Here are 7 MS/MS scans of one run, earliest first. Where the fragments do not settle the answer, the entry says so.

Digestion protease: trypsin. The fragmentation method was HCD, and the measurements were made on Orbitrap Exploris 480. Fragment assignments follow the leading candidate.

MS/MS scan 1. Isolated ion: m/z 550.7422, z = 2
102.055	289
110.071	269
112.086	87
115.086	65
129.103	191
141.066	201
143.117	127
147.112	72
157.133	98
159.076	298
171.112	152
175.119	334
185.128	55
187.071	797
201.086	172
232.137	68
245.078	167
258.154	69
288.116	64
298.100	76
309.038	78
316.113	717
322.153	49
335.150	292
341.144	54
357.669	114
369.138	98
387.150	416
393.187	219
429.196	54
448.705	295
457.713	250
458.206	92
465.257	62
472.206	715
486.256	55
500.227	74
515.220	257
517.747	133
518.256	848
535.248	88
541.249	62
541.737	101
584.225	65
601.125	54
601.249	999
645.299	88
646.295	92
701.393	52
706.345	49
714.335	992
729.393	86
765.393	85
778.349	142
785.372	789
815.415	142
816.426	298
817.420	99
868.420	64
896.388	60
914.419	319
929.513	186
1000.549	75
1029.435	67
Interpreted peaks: 175.119 = y_1 +R, 335.150 = y_2 +C(+57.02), 472.206 = y_3 +H, 601.249 = y_4 +E, 714.335 = y_5 +L, 357.669 = y_5^2, 785.372 = y_6 +A, 393.187 = y_6^2, 914.419 = y_7 +E, 457.713 = y_7^2, 1029.435 = y_8 +D, 515.220 = y_8^2, 187.071 = b_2 +AD, 316.113 = b_3 +E, 387.150 = b_4 +A, 500.227 = b_5 +L, 584.225 = y_4-NH3, 896.388 = y_7-H2O, 448.705 = y_7-H2O^2, 298.100 = b_3-H2O, 369.138 = b_4-H2O, 159.076 = a_2, 288.116 = a_3, 541.737 = precursor-H2O^2, 157.133 = int AL-CO, 185.128 = int AL, 201.086 = int EA, 245.078 = int DE, 429.196 = int DEAL, 102.055 = immonium E, 110.071 = immonium H, 112.086 = immonium R-NH3
Peptide candidates:
1) ADEALEHC(+57.02)R (99%)
Molecular formula: C43H69N15O17S
Calculated mass: 1099.4717 Da
Precursor neutral mass: 1099.470 Da
Order not shown by the fragments: none

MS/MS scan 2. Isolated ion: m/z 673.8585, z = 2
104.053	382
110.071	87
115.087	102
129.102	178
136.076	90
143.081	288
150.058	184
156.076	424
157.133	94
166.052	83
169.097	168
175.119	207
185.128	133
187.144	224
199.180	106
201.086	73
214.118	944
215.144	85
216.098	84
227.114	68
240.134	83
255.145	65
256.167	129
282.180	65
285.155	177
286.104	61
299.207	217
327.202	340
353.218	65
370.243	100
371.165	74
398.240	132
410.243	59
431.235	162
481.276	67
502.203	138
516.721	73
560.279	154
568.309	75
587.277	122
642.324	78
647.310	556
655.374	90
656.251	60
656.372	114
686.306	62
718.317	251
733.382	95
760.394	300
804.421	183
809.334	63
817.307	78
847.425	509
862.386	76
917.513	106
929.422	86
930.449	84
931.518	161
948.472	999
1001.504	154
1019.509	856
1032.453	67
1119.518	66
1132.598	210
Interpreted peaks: 175.119 = y_1 +R, 431.235 = y_4 +GQA, 560.279 = y_5 +E, 647.310 = y_6 +S, 760.394 = y_7 +L, 847.425 = y_8 +S, 948.472 = y_9 +T, 1019.509 = y_10 +A, 1132.598 = y_11 +L, 143.081 = b_2 +AA, 214.118 = b_3 +A, 327.202 = b_4 +L, 398.240 = b_5 +A, 1001.504 = y_10-H2O, 481.276 = b_6-H2O, 568.309 = b_7-H2O, 115.087 = a_2, 299.207 = a_4, 370.243 = a_5, 157.133 = int AL-CO, 185.128 = int AL, 256.167 = int AAL
Peptide candidates:
1) AAALATSLSEGQAR isolated at M+1 (99%)
Molecular formula: C55H96N18O21
Calculated mass: 1344.6997 Da
Precursor neutral mass: 1345.702 Da (M+1 peak)
Order not shown by the fragments: G11-A13

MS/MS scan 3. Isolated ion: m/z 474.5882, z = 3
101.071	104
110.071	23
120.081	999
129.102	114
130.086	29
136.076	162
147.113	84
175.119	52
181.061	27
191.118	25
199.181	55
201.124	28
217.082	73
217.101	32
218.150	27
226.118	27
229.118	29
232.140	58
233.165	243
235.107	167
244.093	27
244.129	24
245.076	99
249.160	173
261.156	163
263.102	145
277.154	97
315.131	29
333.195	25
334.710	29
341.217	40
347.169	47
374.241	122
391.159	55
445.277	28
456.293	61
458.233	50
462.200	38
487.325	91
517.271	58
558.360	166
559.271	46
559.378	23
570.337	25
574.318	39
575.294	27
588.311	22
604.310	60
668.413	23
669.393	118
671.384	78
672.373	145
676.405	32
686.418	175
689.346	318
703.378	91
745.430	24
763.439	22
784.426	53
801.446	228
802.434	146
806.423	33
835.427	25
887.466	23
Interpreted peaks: 175.119 = y_1 +R, 232.140 = y_2 +G, 347.169 = y_3 +N(+0.98), 517.271 = y_5 +AV, 887.466 = y_9, 806.423 = b_8, 574.318 = b_6-H2O, 575.294 = b_6-NH3, 199.181 = a_2, 110.071 = immonium H
Peptide candidates:
1) ILGNHGVDVAVN(+0.98)GR (65%)
Precursor neutral mass: 1420.743 Da

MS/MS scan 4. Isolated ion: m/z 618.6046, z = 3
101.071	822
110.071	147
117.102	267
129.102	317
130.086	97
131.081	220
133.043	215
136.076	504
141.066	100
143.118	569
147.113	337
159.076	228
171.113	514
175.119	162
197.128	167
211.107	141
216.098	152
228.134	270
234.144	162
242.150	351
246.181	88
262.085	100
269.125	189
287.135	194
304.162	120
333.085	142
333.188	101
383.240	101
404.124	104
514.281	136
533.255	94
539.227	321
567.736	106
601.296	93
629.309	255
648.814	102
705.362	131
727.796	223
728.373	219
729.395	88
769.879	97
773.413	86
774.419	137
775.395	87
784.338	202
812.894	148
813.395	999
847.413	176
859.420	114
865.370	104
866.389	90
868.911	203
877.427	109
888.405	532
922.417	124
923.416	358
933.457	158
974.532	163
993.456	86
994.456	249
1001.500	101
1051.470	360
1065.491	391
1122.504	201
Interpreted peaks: 147.113 = y_1 +K, 246.181 = y_2 +V, 383.240 = y_3 +H, 514.281 = y_4 +M, 629.309 = y_5 +D, 728.373 = y_6 +V, 888.405 = y_7 +C(+57.02), 1051.470 = y_8 +Y, 1122.504 = y_9 +A, 727.796 = y_12^2 +N(+0.98)GC(+57.02), 784.338 = y_13^2 +I, 159.076 = b_2 +AS, 287.135 = b_3 +Q, 129.102 = y_1-H2O, 130.086 = y_1-NH3, 141.066 = b_2-H2O, 269.125 = b_3-H2O, 131.081 = a_2, 333.085 = int N(+0.98)GC(+57.02), 404.124 = int N(+0.98)GC(+57.02)A, 101.071 = immonium Q, 110.071 = immonium H, 133.043 = immonium C(cam), 136.076 = immonium Y
Peptide candidates:
1) ASQIN(+0.98)GC(+57.02)AYC(+57.02)VDMHVK (90%)
Molecular formula: C76H120N22O26S3
Calculated mass: 1852.7906 Da
Precursor neutral mass: 1852.792 Da
Order not shown by the fragments: A1-S2, N5-C7

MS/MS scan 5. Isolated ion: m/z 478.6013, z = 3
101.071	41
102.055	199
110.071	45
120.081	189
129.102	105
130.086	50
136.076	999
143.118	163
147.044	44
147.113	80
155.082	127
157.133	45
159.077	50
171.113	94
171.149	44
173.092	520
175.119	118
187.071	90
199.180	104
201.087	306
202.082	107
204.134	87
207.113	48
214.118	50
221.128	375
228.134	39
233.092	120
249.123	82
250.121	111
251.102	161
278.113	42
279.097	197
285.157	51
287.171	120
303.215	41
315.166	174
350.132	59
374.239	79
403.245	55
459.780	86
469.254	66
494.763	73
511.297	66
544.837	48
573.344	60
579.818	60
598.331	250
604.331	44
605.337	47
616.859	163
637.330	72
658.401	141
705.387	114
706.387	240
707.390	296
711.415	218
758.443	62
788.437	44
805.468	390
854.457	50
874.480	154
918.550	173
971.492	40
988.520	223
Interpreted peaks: 175.119 = y_1 +R, 303.215 = y_2 +K, 658.401 = y_5 +NQL, 805.468 = y_6 +F, 918.550 = y_7 +I, 459.780 = y_7^2, 544.837 = y_9^2 +GL, 573.344 = y_10^2 +G, 616.859 = y_11^2 +S, 201.087 = b_2 +AE, 788.437 = y_6-NH3, 173.092 = a_2, 202.082 = int SGG, 228.134 = int GGL, 315.166 = int SGGL, 101.071 = immonium Q, 102.055 = immonium E, 120.081 = immonium F
Peptide candidates:
1) AESGGLIFNQLKR isolated at M+1 (99%)
Molecular formula: C63H105N19O19
Calculated mass: 1431.7834 Da
Precursor neutral mass: 1432.782 Da (M+1 peak)
Order not shown by the fragments: A1-E2, G5-L6, N9-L11

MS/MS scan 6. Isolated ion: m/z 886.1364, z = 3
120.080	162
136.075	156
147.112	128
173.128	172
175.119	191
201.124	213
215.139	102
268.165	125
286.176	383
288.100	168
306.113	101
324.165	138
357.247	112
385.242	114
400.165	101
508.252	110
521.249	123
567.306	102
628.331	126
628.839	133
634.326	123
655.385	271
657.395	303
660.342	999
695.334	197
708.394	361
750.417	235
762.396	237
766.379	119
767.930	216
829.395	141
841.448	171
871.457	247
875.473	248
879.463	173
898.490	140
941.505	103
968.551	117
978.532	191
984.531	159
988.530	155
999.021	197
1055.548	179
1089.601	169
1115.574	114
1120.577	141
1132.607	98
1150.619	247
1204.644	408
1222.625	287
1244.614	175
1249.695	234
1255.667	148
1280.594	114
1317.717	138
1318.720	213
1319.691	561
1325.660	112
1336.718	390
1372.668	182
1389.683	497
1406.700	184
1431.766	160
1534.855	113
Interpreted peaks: 175.119 = y_1 +R, 508.252 = y_4 +SM(+15.99)V, 1222.625 = y_11, 1319.691 = y_12 +P, 660.342 = y_12^2, 1406.700 = y_13 +S, 201.124 = b_2 +VT, 766.379 = b_9, 879.463 = b_10 +L, 978.532 = b_11 +V, 1150.619 = b_13 +TA, 1249.695 = b_14 +V, 1336.718 = b_15 +S, 1389.683 = y_13-NH3, 695.334 = y_13-NH3^2, 1132.607 = b_13-H2O, 1318.720 = b_15-H2O, 708.394 = b_16-H2O^2, 173.128 = a_2, 385.242 = int LVTA, 120.080 = immonium F
Peptide candidates:
1) VTSGGAHGVLVTAVSPPAFSQALSM(+15.99)VR isolated at M+1 (90%)
Molecular formula: C116H191N33O36S
Calculated mass: 2654.3850 Da
Precursor neutral mass: 2655.387 Da (M+1 peak)
Order not shown by the fragments: V1-T2, S3-V9, T12-A13, P17-L23, S24-V26

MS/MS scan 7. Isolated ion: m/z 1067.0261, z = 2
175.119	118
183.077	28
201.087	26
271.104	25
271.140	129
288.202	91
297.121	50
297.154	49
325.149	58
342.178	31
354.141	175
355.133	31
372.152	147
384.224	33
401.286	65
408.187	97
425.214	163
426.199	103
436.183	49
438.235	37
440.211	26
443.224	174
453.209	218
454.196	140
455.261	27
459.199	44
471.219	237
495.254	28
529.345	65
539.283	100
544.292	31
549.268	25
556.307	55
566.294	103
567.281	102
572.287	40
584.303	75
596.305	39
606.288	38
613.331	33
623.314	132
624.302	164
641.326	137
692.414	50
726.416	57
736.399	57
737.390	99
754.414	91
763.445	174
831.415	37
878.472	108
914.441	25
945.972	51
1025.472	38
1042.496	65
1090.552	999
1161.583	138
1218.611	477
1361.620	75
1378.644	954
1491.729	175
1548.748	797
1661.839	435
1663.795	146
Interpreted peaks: 175.119 = y_1 +R, 288.202 = y_2 +L, 401.286 = y_3 +I, 529.345 = y_4 +Q, 692.414 = y_5 +Y, 763.445 = y_6 +A, 878.472 = y_7 +D, 1090.552 = y_9 +PD, 1161.583 = y_10 +A, 1218.611 = y_11 +G, 1378.644 = y_12 +C(+57.02), 1491.729 = y_13 +I, 1548.748 = y_14 +G, 1661.839 = y_15 +L, 831.415 = y_15^2, 201.087 = b_2 +EA, 372.152 = b_4 +NG, 471.219 = b_5 +V, 584.303 = b_6 +L, 641.326 = b_7 +G, 754.414 = b_8 +I, 914.441 = b_9 +C(+57.02), 1042.496 = b_11 +GA, 572.287 = y_10-H2O^2, 1361.620 = y_12-NH3, 183.077 = b_2-H2O, 297.121 = b_3-H2O, 354.141 = b_4-H2O, 453.209 = b_5-H2O, 454.196 = b_5-NH3, 566.294 = b_6-H2O, 567.281 = b_6-NH3, 623.314 = b_7-H2O, 624.302 = b_7-NH3, 736.399 = b_8-H2O, 737.390 = b_8-NH3, 1025.472 = b_11-NH3, 443.224 = a_5, 556.307 = a_6, 613.331 = a_7, 726.416 = a_8, 271.140 = int NGV, 342.178 = int ANGV, 384.224 = int NGVL
Peptide candidates:
1) EANGVLGIC(+57.02)GAPDDAYQILR isolated at M+1 (99%)
Molecular formula: C91H146N26O31S
Calculated mass: 2131.0368 Da
Precursor neutral mass: 2132.038 Da (M+1 peak)
Order not shown by the fragments: E1-A2, N3-G4, P12-D13